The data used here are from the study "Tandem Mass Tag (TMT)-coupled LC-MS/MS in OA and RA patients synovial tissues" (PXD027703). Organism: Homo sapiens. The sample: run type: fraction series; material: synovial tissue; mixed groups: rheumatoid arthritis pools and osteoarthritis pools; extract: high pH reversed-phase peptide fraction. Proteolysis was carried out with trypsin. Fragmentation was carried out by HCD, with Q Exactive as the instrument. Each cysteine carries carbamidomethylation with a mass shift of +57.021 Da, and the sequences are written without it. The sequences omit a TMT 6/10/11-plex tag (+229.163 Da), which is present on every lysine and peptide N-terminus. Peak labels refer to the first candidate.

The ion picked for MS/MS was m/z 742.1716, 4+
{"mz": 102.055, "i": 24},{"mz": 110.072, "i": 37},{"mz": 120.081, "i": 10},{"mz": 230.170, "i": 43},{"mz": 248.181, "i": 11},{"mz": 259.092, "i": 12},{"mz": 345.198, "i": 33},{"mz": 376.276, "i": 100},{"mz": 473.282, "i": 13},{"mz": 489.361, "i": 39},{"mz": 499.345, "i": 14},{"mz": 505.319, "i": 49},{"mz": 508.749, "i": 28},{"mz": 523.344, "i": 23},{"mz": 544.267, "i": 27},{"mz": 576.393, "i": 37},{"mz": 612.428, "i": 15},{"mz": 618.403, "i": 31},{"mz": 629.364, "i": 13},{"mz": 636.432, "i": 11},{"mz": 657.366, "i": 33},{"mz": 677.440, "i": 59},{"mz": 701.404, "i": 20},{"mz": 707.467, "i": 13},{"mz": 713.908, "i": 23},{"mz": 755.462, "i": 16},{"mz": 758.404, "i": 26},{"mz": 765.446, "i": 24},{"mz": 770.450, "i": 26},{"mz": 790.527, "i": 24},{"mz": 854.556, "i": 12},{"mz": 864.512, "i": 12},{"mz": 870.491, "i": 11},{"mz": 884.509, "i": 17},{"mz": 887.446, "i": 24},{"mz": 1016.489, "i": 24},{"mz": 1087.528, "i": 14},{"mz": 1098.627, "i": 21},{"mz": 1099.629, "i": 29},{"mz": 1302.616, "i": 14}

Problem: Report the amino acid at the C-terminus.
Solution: Lysine, i.e. K.

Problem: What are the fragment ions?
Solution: 376.276 = y1 +K; 505.319 = y2 +E; 618.403 = y3 +I; 755.462 = y4 +H; 870.491 = y5 +D; 345.198 = b1 +N[Deamidated]; 473.282 = b4^2 +GWK; 657.366 = b8^2; 713.908 = b9^2 +L; 770.450 = b10^2 +L; 884.509 = b12^2 +ID; 102.055 = imm. E; 110.072 = imm. H; 230.170 = tag ion

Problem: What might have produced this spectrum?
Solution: N[Deamidated]GWKPVGDLLIDSLQDHIEK
Est. probability: 0.99

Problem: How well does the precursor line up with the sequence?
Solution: Referenced to the computed m/z of 742.1705, the error is +1.5 ppm.